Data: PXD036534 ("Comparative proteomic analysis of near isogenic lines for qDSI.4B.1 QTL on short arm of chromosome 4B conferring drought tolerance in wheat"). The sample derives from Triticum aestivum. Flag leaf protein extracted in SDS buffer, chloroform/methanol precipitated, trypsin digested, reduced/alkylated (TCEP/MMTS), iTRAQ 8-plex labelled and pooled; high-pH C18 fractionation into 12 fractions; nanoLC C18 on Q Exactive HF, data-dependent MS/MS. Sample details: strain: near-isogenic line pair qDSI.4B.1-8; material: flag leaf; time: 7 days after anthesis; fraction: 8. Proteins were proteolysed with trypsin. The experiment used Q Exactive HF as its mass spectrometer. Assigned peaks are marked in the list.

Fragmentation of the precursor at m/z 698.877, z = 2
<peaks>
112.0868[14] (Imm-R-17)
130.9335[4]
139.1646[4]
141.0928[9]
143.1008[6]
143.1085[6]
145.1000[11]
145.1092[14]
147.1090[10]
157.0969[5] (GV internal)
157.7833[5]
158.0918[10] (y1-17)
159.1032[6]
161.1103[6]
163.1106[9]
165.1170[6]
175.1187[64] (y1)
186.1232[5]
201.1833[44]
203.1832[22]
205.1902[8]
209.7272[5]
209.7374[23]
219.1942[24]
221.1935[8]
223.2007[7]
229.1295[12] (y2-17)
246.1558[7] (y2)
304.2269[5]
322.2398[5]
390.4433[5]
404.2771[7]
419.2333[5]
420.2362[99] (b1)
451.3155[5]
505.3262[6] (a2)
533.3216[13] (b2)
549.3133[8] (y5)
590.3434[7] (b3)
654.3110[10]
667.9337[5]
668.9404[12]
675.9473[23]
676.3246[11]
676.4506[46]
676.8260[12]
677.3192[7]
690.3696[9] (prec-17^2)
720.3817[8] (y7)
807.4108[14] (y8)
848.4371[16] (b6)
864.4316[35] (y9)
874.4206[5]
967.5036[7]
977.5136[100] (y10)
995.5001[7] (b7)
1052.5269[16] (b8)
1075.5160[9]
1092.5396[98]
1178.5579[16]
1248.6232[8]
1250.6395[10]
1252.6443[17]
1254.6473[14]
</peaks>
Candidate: [iTRAQ8plex]-DIGSGNFGVAR (confidence 99%)
Mods: an iTRAQ 8-plex tag on the N-terminus; Calculated mass: 1395.7413 Da; Matched intensity: 43%; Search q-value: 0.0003; Measured neutral mass: 1395.739 Da; Order not shown by the fragments: G5-N6